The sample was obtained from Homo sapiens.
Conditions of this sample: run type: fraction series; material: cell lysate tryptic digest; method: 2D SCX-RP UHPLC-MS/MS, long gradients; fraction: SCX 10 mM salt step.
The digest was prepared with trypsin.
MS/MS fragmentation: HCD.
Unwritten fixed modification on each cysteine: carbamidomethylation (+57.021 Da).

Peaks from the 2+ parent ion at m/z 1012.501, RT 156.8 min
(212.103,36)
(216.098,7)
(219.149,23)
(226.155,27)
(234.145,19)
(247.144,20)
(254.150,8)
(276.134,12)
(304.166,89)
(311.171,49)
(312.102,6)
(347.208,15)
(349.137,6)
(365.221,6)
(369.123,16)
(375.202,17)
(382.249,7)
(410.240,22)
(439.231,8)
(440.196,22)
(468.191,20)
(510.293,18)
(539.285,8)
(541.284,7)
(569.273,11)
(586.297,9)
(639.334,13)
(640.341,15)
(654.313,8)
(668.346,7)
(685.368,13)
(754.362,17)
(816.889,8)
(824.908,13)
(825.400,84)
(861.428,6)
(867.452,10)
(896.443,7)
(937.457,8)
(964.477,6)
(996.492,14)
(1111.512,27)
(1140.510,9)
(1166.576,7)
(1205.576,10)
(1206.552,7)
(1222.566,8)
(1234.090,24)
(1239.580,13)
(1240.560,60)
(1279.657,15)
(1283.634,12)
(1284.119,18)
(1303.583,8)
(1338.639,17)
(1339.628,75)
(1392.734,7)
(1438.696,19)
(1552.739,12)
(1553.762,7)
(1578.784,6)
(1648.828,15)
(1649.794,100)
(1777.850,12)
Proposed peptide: VFGAPNVVEDEIDQ(deam)YLSK (confident)
Modifications: deamidation on Q14
Molecular formula: C91H138N20O32
Monoisotopic mass: 2022.9786 Da
Intensity explained: 69%
From protein: Nuclear protein localization protein 4 homolog (NPLOC4, Q8TAT6)
Protein positions: 99-116
Taxon: Homo sapiens
Residues whose order the peaks leave open: V1-F2, Y15-L16, S17-K18
Peak identities: 212.10 is int PN | 219.15 is a2 | 234.15 is y2 | 247.14 is b2 | 276.13 is int FGA | 304.17 is b3 | 311.17 is int PNV | 347.21 is a4 | 375.20 is b4 | 410.24 is int PNVV | 510.29 is y4 | 539.29 is int PNVVE | 569.27 is b6-NH3 | 586.30 is b6 | 639.33 is y5 | 654.31 is int PNVVED | 668.35 is b7-NH3 | 685.37 is b7 | 754.36 is y6 | 816.89 is y14-NH3++ | 825.40 is y14++ | 867.45 is y7 | 996.49 is y8 | 1111.51 is y9 | 1240.56 is y10 | 1339.63 is y11 | 1438.70 is y12 | 1552.74 is y13 | 1649.79 is y14 | 1777.85 is y16